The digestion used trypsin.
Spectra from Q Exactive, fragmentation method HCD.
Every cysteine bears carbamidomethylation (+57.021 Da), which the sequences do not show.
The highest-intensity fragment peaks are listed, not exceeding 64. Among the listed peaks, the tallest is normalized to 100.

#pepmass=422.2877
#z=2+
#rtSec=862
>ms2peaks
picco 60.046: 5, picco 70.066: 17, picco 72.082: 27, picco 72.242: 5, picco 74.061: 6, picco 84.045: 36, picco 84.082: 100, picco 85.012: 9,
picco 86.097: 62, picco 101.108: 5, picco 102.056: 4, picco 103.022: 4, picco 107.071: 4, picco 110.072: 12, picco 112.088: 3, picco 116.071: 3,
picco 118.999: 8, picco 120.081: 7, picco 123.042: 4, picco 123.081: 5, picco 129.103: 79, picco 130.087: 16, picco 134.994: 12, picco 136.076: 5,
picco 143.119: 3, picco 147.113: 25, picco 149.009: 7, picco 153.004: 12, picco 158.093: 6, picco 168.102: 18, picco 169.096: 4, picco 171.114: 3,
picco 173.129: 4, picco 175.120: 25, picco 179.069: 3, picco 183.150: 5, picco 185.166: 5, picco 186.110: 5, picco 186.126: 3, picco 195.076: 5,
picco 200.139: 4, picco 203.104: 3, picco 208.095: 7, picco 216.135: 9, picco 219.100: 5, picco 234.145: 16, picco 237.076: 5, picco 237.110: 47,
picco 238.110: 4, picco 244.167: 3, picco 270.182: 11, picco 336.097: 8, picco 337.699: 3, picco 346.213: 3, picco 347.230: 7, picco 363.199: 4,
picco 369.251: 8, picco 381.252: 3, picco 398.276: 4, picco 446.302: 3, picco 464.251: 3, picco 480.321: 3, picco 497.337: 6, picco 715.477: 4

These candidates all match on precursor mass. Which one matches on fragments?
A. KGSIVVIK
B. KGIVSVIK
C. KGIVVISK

KGIVVISK, option C. Matched b and y ions stand at 3 for A, 5 for B and 8 for C.

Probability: 0.99
Peak identities: 60.05 = imm(S); 72.08 = imm(V); 84.08 = imm(K-NH3); 86.10 = imm(L/I); 101.11 = a(1); 129.10 = y(1)-H2O; 130.09 = y(1)-NH3; 147.11 = y(1); 169.10 = b(2)-NH3; 186.13 = b(2); 216.14 = y(2)-H2O; 234.15 = y(2); 270.18 = int. GIV; 347.23 = y(3); 369.25 = int. GIVV; 381.25 = b(4)-NH3; 398.28 = b(4); 446.30 = y(4); 480.32 = b(5)-NH3; 497.34 = b(5); 715.48 = y(7)